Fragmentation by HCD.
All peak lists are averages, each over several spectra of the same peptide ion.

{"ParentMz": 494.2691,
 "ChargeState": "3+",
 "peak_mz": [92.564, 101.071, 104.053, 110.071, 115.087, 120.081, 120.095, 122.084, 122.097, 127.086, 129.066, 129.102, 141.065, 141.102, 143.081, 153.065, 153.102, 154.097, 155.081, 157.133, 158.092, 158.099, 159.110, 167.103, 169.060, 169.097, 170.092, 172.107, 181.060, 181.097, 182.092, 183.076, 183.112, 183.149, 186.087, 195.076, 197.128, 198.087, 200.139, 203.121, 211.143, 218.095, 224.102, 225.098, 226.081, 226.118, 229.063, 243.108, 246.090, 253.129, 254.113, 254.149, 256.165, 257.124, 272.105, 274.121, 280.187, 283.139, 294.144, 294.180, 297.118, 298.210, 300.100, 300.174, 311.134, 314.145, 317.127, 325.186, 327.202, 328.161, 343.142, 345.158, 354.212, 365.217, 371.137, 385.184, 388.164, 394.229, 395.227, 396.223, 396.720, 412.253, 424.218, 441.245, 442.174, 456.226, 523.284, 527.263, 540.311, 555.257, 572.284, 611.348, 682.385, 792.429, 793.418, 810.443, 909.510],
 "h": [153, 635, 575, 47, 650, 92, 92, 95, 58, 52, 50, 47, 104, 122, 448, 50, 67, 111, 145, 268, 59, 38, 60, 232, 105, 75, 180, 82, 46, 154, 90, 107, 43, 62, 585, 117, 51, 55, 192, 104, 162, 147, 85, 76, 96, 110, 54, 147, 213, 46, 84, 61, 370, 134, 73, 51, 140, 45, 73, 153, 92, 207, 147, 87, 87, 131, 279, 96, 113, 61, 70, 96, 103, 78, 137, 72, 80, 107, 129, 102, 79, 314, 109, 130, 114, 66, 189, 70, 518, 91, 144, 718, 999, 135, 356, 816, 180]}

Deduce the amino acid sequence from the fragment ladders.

The precursor, m/z 494.2691 with charge state 3+, has neutral mass 1479.785 Da.

y ladder, starting at 19.018 for water plus a proton, read from the C-terminus:
y? 298.210: +279.192 = a gap of unknown composition
y? 412.253: +114.043 = N
y? 540.311: +128.058 = Q
y? 611.348: +71.037 = A
y? 682.385: +71.037 = A
y? 810.443: +128.058 = Q
y? 909.510: +99.067 = V
From the end of the y ladder to the whole peptide (MH+): 571.28 = a gap of unknown composition

b ladder (N-terminus first), start = proton (1.007):
b2 143.081: +142.074 = tentatively A + A
b3 256.165: +113.084 = L/I
b4 327.202: +71.037 = A
b5 441.245: +114.043 = N
b6 572.284: +131.039 = M

From these steps alone: [142.074]LANMVQAAQN[279.192]. L is written for L/I.

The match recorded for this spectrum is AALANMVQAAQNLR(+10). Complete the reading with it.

Gap 142.074 -> AA (142.074)
Gap 279.192 -> LR(+10) (279.193)
Peptide mass: 1479.786 Da (calculated).

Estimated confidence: 99%
Fragment annotation: 101.07: immonium Q, 104.05: immonium M, 115.09: a2, 143.08: b2, 158.09: int. AN-CO, 186.09: int. AN, 218.10: int. NM-CO, 243.11: int. QN, 246.09: int. NM, 256.17: b3, 298.21: y2, 314.15: int. AQN, 317.13: int. ANM, 327.20: b4, 345.16: int. NMV, 385.18: int. AAQN, 395.23: y3-NH3, 412.25: y3, 424.22: b5-NH3, 441.25: b5, 523.28: y4-NH3, 540.31: y4, 555.26: b6-NH3, 572.28: b6, 611.35: y5, 682.39: y6, 793.42: y7-NH3, 810.44: y7, 909.51: y8